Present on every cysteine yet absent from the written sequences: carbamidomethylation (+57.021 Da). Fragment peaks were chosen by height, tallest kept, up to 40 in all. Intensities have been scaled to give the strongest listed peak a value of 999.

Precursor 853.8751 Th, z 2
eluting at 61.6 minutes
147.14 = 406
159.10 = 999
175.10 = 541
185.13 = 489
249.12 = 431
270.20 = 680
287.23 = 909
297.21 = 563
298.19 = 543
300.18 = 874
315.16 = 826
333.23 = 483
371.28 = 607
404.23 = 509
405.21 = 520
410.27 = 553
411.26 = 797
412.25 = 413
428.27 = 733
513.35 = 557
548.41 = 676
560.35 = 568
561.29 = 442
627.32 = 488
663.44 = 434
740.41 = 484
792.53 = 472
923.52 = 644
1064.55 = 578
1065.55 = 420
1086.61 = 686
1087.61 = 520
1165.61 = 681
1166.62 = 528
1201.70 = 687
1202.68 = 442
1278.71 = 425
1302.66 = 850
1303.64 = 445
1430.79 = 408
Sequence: M(ox)EQTDYMEDFLIR (secure)
Modified residues: oxidation on M1 | Precursor mass error: +1.7 ppm | Intensity explained: 36% | From protein: Paraflagellar rod component (Tb11.01.3000, Q383F7) | Observed mass: 1705.736 Da
Peak annotations: {"175.10": "y1+", "548.41": "y4+", "663.44": "y5+", "792.53": "y6+", "923.52": "y7+", "1086.61": "y8+", "1201.70": "y9+", "1302.66": "y10+", "1430.79": "y11+", "405.21": "b3+", "270.20": "y2-H2O+", "249.12": "a2+", "1087.61": "y8+ M+1", "1202.68": "y9+ M+1", "1303.64": "y10+ M+1"}

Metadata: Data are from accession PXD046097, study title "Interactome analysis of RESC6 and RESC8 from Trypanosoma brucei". Sample organism: Trypanosoma brucei. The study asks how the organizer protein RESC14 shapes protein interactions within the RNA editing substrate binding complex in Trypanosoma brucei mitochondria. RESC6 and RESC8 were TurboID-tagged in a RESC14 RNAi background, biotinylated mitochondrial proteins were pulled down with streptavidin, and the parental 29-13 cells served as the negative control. Sample conditions: strain: procyclic form 29-13; material: mitochondrial extract; extract: streptavidin pulldown of biotinylated proteins; genotype: RESC8-TurboID, RESC14 RNAi. Protein digestion was performed with trypsin. Acquisition details: instrument Orbitrap Fusion Lumos, fragmentation HCD. Expect fragment mass errors of up to 0.5 m/z.